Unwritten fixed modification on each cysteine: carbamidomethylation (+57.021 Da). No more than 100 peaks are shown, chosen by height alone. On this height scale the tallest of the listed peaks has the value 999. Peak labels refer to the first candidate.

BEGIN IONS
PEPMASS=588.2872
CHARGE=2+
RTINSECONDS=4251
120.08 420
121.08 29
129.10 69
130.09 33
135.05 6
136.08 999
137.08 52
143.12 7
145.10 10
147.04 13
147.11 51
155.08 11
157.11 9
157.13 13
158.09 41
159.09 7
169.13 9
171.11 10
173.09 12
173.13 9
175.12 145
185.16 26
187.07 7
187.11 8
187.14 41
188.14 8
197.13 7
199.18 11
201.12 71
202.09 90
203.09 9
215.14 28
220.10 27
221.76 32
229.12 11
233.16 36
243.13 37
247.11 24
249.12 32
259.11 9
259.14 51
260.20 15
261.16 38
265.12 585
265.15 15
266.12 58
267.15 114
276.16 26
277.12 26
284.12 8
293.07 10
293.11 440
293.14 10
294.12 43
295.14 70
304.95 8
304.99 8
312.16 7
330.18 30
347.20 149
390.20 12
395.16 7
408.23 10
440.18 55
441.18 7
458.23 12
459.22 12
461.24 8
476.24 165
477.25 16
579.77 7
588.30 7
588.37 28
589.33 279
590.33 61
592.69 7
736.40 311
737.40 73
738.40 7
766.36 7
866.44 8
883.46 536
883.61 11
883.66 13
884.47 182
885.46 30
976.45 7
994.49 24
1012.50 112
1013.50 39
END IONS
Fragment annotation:
  175.12 y1+ +R
  276.16 y2+ +T
  347.20 y3+ +A
  476.24 y4+ +E
  736.40 y6+ +FL
  883.46 y7+ +F
  1012.50 y8+ +E
  293.11 b2+ +YE
  440.18 b3+ +F
  157.11 y1-H2O+
  158.09 y1-NH3+
  259.14 y2-NH3+
  330.18 y3-NH3+
  458.23 y4-H2O+
  459.22 y4-NH3+
  866.44 y7-NH3+
  994.49 y8-H2O+
  265.12 a2+
  579.77 p-NH3++
  145.10 int(AT-CO)
  155.08 int(AT-H2O)
  173.09 int(AT)
  215.14 int(LE-CO)
  233.16 int(FL-CO)
  243.13 int(LE)
  249.12 int(EF-CO)
  261.16 int(FL)
  267.15 int(FF-CO)
  277.12 int(EF)
  295.14 int(FF)
  390.20 int(FLE)
  408.23 int(FFL)
  120.08 immonium F
  136.08 immonium Y
  121.08 immonium F isotope
  137.08 immonium Y isotope
  266.12 a2+ isotope
  294.12 b2+ isotope
  441.18 b3+ isotope
  477.25 y4+ isotope
  737.40 y6+ isotope
  738.40 y6+ 2nd isotope
  884.47 y7+ isotope
  885.46 y7+ 2nd isotope
  1013.50 y8+ isotope
Interpretation: YEFFLEATR
Confidence: 99%
Not ruled out: none found
Modified residues: none; Molecular formula: C56H78N12O16; Error: -5.1 ppm; Matched intensity: 82%; From protein: F-box only protein 38 (Fbxo38, Q8BMI0); Position in protein: 1068-1076; Observed mass: 1174.560 Da; Order taken from the database: F4-L5

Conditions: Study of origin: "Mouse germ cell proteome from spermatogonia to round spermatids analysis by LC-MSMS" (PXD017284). Species sampled: Mus musculus. Recorded for this sample: material: male germ cells; fraction: fraction 2. The digesting enzyme was trypsin. Acquisition: HCD on Q Exactive HF.